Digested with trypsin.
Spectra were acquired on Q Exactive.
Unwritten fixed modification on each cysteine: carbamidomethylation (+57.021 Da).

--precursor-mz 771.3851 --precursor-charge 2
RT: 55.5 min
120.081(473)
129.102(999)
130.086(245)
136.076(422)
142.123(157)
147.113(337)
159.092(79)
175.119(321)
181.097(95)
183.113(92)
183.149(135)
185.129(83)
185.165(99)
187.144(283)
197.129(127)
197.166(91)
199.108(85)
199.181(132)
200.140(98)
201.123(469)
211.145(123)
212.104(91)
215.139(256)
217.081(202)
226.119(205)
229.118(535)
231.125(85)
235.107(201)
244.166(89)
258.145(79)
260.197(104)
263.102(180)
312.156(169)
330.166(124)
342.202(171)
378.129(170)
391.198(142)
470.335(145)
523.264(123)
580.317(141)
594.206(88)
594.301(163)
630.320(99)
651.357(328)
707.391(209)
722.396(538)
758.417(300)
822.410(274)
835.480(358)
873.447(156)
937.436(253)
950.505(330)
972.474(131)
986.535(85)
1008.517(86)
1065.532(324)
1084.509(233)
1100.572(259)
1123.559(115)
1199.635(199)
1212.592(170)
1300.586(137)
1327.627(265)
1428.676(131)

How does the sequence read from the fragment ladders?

Taking the precursor at m/z 771.3851 with its charge of 2+, we get a neutral mass of 1540.756 Da.

Stepping through the y ions from the C-terminus, beginning from water plus a proton (19.018):
y1 147.113: +128.095 = K
y 580.317: +433.204 = a gap, not read here
y 651.357: +71.040 = A
y 722.396: +71.039 = A
y 835.480: +113.084 = L/I
y 950.505: +115.025 = D
y 1065.532: +115.027 = possibly D
y 1212.592: +147.060 = F
y 1327.627: +115.035 = D
y 1428.676: +101.049 = T
Interval from the last y ion to the full peptide (MH+): 113.09 = L/I

b ladder, starting at 1.007 for a proton, read from the N-terminus:
b2 215.139: +214.132 = a gap that could be L/I + T
b3 330.166: +115.027 = D

Partial sequence: LTDF[115.027 Da]DLAA[433.204 Da]K. L stands for leucine or isoleucine, which have the same mass.

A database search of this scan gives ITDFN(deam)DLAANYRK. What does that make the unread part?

115.027 Da is N(deam), whose residues add up to 115.027.
433.204 Da is NYR, whose residues add up to 433.207.
The peptide's calculated mass is 1540.752 Da.

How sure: 0.99
Interpreted peaks: imm F at 120.08; y(1)-H2O at 129.10; y(1)-NH3 at 130.09; imm Y at 136.08; y(1) at 147.11; a(2) at 187.14; b(2)-H2O at 197.13; b(2) at 215.14; b(3)-H2O at 312.16; b(3) at 330.17; internal DFN(deam) at 378.13; y(4) at 580.32; y(5) at 651.36; y(6) at 722.40; y(7) at 835.48; y(8) at 950.51; y(9) at 1065.53; y(10) at 1212.59; y(11) at 1327.63; y(12) at 1428.68